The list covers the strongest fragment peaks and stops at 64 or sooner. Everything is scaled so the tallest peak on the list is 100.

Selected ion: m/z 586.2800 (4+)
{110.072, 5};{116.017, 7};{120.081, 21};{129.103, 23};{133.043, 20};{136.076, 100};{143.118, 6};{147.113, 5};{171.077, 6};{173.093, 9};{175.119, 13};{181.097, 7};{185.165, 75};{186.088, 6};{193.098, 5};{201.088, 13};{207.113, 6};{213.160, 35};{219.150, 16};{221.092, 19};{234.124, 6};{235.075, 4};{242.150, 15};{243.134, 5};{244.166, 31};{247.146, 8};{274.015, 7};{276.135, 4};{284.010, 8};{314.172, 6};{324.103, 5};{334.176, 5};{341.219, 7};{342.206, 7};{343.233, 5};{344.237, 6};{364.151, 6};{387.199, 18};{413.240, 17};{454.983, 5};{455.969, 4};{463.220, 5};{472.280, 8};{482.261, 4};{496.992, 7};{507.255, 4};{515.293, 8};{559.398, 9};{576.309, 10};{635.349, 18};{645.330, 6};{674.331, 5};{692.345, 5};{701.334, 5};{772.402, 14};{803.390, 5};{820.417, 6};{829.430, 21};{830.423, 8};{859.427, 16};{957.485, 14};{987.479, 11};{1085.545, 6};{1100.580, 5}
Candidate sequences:
- VIEAYC[+57.0215]TSANFQQGHGSSTRK isolated at M+1 (confidence 70%)
- VIEAYC[+57.0215]TSAN[+0.9840]FQQGHGSSTRK (confidence 15%)
A deamidated peptide is hard to tell from a heavier isotope of the unmodified one.
From protein: Rho guanine nucleotide exchange factor 6 (ARHGEF6, Q15052); Location: 662-682; Species: Homo sapiens
Ion assignments (top candidate): {"136.08": "Imm-Y", "185.17": "a2", "213.16": "b2", "129.10": "y1-H2O", "120.08": "Imm-F", "829.43": "y8", "133.04": "Imm-C(cam)", "635.35": "y6", "413.24": "b4", "772.40": "y7", "957.49": "y9", "201.09": "internal EA", "576.31": "b5", "173.09": "internal EA-CO", "342.21": "b3", "364.15": "internal EAY", "1085.55": "y10", "314.17": "internal IEA", "186.09": "internal AN", "803.39": "y15^2", "110.07": "Imm-H", "147.11": "y1", "243.13": "internal IE", "324.10": "internal YC[+57.0215]", "276.14": "internal FQ"}

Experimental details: Origin (species): Homo sapiens. The sample: strain: HEK293T; material: cells; method: Q Exactive, data-dependent MS/MS. Proteins were subjected to digestion with trypsin. How were the ions fragmented? By HCD.